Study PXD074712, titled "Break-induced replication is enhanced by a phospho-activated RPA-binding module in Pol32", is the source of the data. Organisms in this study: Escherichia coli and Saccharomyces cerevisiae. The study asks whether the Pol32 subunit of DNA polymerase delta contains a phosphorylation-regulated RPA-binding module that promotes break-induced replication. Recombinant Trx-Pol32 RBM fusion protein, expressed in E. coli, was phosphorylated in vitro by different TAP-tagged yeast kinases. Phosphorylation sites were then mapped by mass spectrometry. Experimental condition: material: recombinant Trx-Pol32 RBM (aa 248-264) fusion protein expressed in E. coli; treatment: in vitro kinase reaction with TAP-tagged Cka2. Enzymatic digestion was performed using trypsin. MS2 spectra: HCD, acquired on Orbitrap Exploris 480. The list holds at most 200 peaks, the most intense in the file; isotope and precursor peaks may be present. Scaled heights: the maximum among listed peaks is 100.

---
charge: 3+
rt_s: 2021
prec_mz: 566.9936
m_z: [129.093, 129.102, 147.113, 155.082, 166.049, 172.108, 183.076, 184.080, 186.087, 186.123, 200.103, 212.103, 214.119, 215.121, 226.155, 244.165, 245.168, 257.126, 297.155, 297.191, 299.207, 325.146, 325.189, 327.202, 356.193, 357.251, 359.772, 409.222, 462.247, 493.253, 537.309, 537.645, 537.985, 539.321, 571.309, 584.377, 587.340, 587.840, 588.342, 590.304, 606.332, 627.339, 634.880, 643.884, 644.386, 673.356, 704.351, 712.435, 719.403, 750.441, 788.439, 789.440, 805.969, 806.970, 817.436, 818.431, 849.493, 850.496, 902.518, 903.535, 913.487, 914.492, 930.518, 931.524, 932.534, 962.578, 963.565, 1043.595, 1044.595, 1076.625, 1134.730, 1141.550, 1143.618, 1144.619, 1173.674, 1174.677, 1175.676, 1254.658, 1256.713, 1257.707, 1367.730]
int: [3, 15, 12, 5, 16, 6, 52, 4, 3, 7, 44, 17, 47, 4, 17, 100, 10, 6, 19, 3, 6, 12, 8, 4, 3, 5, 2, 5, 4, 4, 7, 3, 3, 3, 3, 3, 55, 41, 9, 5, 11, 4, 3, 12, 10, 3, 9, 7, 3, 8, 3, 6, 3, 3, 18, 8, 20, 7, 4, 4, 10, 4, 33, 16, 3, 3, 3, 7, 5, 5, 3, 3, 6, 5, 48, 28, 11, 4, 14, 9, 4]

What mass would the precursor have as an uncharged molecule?
M = (m/z − 1.00728) × 3 = 1697.959 Da.

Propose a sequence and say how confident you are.
AQGGVLPNIHQNLLPK, 0.99

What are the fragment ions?
y1+ (147.113), y2+ (244.165), y3+ (357.251), y5+ (584.377), y6+ (712.435), y7+ (849.493), y8+ (962.578), y9+ (1076.625), y10+ (1173.674), y10++ (587.340), y11++ (643.884), y14++ (750.441), b2+ (200.103), b3+ (257.126), y1-H2O+ (129.102), y2-H2O+ (226.155), b2-NH3+ (183.076), b14-H2O++ (719.403), a2+ (172.108), QG internal (186.087), PN internal (212.103), GGV internal (214.119), LPN internal (325.189), GGVL internal (327.202), QNL internal (356.193), PNIH internal (462.247), NIHQ internal (493.253), PNIHQ internal (590.304), PNIHQN internal (704.351), b2-NH3+ 13C (184.080), GGV internal 13C (215.121), y2+ 13C (245.168), y10++ 13C (587.840), y10++ 13C2 (588.342), y11++ 13C (644.386), y7+ 13C (850.496), y10+ 13C (1174.677), y10+ 13C2 (1175.676)

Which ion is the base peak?
The peak at m/z 244.165 belongs to y2+, i.e. the last 2 residues (PK), charge 1+.

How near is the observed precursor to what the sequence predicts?
Error in ppm: +0.8 (calculated m/z 566.9932).